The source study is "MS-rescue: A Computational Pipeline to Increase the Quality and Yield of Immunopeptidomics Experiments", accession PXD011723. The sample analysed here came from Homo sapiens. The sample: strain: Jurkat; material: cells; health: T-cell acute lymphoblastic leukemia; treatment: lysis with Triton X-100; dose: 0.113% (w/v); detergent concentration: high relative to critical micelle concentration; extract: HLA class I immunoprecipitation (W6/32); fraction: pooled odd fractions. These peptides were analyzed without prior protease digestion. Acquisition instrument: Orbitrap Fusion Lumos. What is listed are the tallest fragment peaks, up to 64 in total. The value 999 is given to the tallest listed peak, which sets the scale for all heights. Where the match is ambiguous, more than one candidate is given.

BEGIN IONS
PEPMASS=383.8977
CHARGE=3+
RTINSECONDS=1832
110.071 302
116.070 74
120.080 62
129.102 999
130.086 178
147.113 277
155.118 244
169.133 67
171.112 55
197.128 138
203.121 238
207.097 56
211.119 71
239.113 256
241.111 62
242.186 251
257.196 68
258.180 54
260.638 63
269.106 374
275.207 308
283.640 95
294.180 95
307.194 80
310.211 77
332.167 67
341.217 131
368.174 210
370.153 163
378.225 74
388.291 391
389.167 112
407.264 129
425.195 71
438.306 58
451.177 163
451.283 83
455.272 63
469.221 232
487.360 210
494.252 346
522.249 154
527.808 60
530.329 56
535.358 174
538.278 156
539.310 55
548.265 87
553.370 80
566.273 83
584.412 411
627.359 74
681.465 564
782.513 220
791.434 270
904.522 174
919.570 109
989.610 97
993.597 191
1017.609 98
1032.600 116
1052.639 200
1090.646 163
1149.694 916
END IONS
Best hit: VMHTPPVLKK
Certainty: 99%
Other candidates: none found
PTMs: none | Monoisotopic mass: 1148.6740 Da | Protein match: Proliferation marker protein Ki-67 (MKI67, P46013) | Protein positions: 540-549 | Protein's organism: Homo sapiens | Residues whose order the peaks leave open: V1-M2
Fragment ions: immonium H at 110.071; y1-H2O+ at 129.102; y1-NH3+ at 130.086; y1+ at 147.113; a2+ at 203.121; y2-H2O+ at 257.196; y2-NH3+ at 258.180; y2+ at 275.207; b5++ at 283.640; internal-PPV at 294.180; y8+++ at 307.194; internal-PVL at 310.211; b6++ at 332.167; b3+ at 368.174; internal-MHT at 370.153; precursor-NH3+++ at 378.225; y3+ at 388.291; internal-PPVL at 407.264; internal-PVLK at 438.306; y8-H2O++ at 451.283; b4+ at 469.221; y4+ at 487.360; internal-PPVLK at 535.358; a5+ at 538.278; b5-H2O+ at 548.265; b5+ at 566.273; y5+ at 584.412; y6+ at 681.465; y7+ at 782.513; y8+ at 919.570; y9-H2O+ at 1032.600